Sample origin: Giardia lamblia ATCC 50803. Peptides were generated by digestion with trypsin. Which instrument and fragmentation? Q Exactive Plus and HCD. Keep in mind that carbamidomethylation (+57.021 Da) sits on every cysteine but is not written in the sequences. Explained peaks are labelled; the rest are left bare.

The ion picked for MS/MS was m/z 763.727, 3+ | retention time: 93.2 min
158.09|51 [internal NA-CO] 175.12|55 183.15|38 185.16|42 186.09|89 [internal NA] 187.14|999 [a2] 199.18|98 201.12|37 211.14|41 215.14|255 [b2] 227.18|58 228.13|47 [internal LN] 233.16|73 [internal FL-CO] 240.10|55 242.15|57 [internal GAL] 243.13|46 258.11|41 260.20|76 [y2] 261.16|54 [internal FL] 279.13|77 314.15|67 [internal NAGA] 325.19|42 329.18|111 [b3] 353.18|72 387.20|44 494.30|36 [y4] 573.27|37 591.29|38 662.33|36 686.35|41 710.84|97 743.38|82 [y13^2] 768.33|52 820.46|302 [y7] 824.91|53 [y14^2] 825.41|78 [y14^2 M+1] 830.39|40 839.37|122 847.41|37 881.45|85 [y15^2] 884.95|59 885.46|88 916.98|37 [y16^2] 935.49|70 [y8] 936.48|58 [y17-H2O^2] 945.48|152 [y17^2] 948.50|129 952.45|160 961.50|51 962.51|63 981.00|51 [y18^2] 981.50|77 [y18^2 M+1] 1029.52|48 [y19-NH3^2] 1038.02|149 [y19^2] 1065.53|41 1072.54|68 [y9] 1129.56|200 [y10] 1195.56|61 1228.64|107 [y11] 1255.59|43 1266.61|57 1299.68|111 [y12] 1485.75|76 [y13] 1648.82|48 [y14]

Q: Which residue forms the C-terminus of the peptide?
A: It is lysine (K).

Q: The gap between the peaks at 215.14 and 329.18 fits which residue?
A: A gap of 114.04 fits asparagine (N), residue mass 114.04.

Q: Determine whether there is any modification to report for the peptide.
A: None to report.

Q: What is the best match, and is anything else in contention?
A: TLNAGALYWAVGHDPQTSFLK
Posterior probability: 0.99

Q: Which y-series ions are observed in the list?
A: y2, y4, y7, y8, y9, y10, y11, y12, y13, y14, y15, y16, y17, y18 and y19.

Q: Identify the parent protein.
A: Thioredoxin reductase (GL50803_009827, E2RU27, Giardia intestinalis), residues 231 to 251.

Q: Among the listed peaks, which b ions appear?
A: b2 and b3.

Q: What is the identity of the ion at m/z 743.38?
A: The identity of the m/z 743.38 peak is y13^2: the last 13 residues (WAVGHDPQTSFLK), charge 2+.